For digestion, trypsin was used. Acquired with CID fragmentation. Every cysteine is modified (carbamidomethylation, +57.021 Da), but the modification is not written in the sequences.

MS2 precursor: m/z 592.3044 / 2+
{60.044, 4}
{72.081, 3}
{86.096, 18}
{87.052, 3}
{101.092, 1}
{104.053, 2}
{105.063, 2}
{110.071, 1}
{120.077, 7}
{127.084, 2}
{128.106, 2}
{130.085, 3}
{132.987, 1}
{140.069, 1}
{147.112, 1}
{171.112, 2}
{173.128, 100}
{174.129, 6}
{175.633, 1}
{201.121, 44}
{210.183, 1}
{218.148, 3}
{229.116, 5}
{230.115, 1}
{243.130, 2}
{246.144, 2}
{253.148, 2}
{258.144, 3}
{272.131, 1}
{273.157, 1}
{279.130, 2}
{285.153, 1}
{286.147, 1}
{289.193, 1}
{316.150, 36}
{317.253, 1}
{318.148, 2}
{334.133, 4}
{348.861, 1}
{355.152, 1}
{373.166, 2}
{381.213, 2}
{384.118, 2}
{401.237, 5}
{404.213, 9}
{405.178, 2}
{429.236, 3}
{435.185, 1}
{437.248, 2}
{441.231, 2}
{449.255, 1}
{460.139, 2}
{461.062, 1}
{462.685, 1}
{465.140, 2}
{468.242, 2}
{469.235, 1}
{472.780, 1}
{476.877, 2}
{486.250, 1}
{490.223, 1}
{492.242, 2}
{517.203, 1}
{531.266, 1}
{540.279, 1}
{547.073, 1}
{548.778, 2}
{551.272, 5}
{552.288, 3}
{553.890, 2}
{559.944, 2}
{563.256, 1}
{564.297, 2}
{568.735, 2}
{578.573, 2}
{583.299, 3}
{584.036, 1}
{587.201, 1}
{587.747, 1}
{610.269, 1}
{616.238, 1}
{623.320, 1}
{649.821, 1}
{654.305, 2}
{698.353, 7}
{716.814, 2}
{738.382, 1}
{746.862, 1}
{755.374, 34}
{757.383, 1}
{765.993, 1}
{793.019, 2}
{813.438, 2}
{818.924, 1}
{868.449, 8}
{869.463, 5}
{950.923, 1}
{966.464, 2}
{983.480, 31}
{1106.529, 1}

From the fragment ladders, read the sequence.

Precursor m/z 592.3044, charge 2+, neutral mass 1182.594 Da.

y ions, from the C-terminus, starting at water plus a proton (19.018):
y1 147.112: +128.094 = K
y2 218.148: +71.036 = A
y 404.213: +186.065 = a gap that could be W, or A + D, or E + G
y 551.272: +147.059 = F
y 698.353: +147.081 = F
y 755.374: +57.021 = G
y 868.449: +113.075 = L/I
y 983.480: +115.031 = D
Between the last y ion and the whole peptide (MH+): 200.12 = a gap that could be L/I + S, or T + V

For the b series, read from the N-terminus and start from a proton (1.007):
b2 201.121: +200.114 = a gap that could be L/I + S, or T + V
b3 316.150: +115.029 = D
b4 429.236: +113.086 = L/I
b5 486.250: +57.014 = G
b 966.464: +480.214 = a stretch of undetermined residues
What is left from the last b ion to MH+ less water: 199.13 = a gap that could be A + K

Together the steps give (200.114 Da)DLGFF(186.065 Da)AK, with each open stretch written as its mass. Mass does not tell L from I, so L stands for either.

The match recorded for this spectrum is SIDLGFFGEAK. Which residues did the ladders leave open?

SI weighs 200.116, for the gap of 200.114.
GE weighs 186.064, for the gap of 186.065.
Total: 1182.592 Da calculated, 1182.594 Da from the precursor.

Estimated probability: 0.99
Matched peaks: 173.128 a_2+ | 201.121 b_2+ | 316.150 b_3+ | 755.374 y_7+ | 983.480 y_9+ | 86.096 imm(L/I) | 404.213 y_4+ | 868.449 y_8+ | 120.077 imm(F) | 698.353 y_6+ | 551.272 y_5+ | 401.237 a_4+ | 229.116 int. ID | 60.044 a_1+ | 130.085 y_1-NH3+ | 429.236 b_4+ | 218.148 y_2+ | 583.299 parent-H2O++ | 492.242 y_9++ | 548.778 y_10++ | 171.112 int. LG | 468.242 b_5-H2O+ | 966.464 b_9+ | 147.112 y_1+ | 540.279 y_10-NH3++ | 486.250 b_5+